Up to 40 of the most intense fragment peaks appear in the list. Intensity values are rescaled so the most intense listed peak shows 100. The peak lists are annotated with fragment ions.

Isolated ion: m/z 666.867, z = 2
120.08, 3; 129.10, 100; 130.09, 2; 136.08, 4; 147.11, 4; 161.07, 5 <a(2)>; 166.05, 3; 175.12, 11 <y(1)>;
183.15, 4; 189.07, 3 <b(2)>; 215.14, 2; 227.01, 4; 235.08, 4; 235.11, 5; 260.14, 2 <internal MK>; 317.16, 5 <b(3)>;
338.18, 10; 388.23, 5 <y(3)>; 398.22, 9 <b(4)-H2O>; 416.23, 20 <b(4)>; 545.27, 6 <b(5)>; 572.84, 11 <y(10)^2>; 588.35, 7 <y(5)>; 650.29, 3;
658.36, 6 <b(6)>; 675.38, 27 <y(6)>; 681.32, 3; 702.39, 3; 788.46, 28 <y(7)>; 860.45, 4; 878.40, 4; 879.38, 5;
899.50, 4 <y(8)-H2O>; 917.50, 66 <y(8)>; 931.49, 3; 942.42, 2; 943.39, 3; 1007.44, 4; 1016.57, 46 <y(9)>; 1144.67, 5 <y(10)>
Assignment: GMKVELSTVNVR
Reliability: confident, 99%
Mods: none | Elemental formula: C56H101N17O18S | Calculated monoisotopic mass: 1331.7231 Da | Explained intensity: 59% | Bond coverage: 8 of 11 | From protein: Small ribosomal subunit protein mS31 (MRPS31, Q92665) | Residues: 105-116 | Precursor neutral mass: 1331.719 Da | Order taken from the database: G1-M2, T8-V9, N10-V11

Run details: Taxon: Homo sapiens. The proteins were cleaved with trypsin. Fragmentation was carried out by HCD, with Orbitrap Exploris 480 as the instrument.